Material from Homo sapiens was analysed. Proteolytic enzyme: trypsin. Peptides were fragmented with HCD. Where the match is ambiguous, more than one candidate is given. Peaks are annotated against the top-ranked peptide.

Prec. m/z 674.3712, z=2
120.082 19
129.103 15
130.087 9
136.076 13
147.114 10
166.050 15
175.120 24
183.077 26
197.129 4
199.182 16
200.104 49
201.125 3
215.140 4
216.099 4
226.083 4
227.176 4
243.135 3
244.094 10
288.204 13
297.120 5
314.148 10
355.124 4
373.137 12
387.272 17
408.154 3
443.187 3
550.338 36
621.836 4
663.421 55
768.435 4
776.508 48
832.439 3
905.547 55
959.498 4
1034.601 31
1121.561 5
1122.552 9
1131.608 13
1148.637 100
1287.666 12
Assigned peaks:
ion	m/z
y1	175.12
y2	288.20
y3	387.27
y4	550.34
y5	663.42
y6	776.51
y7	905.55
y8	1034.60
y9	1148.64
b2	200.10
b3	314.15
b4	443.19
y9-NH3	1131.61
b2-NH3	183.08
b3-NH3	297.12
int(IL-CO)	199.18
int(EI-CO)	215.14
int(NE-CO)	216.10
int(NE-H2O)	226.08
int(IL)	227.18
int(EI)	243.14
int(NE)	244.09
int(NEE-H2O)	355.12
int(NEE)	373.14
immonium Y	136.08
Best candidate: AQNEEILYVLR (confidence 99%)
Precursor mass error: +6.3 ppm | Protein: UDP-glucose:glycoprotein glucosyltransferase 2 (UGGT2, Q9NYU1) | Protein positions: 206-216 | Neutral mass: 1346.728 Da | Order not fixed by the main ion series: A1-Q2